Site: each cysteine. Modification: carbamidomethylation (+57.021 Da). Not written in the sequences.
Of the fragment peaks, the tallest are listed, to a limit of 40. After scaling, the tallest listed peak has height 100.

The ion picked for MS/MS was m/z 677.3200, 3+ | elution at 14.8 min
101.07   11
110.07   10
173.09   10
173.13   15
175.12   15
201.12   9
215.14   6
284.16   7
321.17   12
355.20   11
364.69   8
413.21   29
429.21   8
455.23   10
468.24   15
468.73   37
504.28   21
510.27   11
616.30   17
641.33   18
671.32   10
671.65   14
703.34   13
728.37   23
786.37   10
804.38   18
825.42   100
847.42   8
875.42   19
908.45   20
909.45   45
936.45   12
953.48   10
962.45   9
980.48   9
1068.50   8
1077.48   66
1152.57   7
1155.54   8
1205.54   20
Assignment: SGRESVSTASDQPSHSLER
Estimated confidence: 0.99
PTMs: none
Molecular formula: C80H132N28O34
Explained intensity: 82%
Bonds covered: 11 of 18
Order taken from the database: S1-V6, S16-E18
Peaks accounted for: 175.12 y1 +R, 504.28 y4 +SLE, 641.33 y5 +H, 321.17 y5(2+), 728.37 y6 +S, 364.69 y6(2+), 825.42 y7 +P, 413.21 y7(2+), 953.48 y8 +Q, 1068.50 y9 +D, 1155.54 y10 +S, 616.30 b6, 703.34 b7 +S, 804.38 b8 +T, 875.42 b9 +A, 962.45 b10 +S, 1077.48 b11 +D, 1205.54 b12 +Q, 936.45 y8-NH3, 468.24 y8-H2O(2+), 468.73 y8-NH3(2+), 786.37 b8-H2O, 429.21 b9-H2O(2+), 847.42 a9, 671.32 precursor-H2O(3+), 671.65 precursor-NH3(3+), 173.09 TA internal, 173.13 SL-CO internal, 201.12 SL internal, 101.07 Q immonium, 110.07 H immonium

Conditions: Biological source: Homo sapiens. Recorded for this sample: strain: HEK293; material: cells; extract: total proteome; method: SILAC labelling; fraction: 08. Cleaved with trypsin. These are HCD spectra.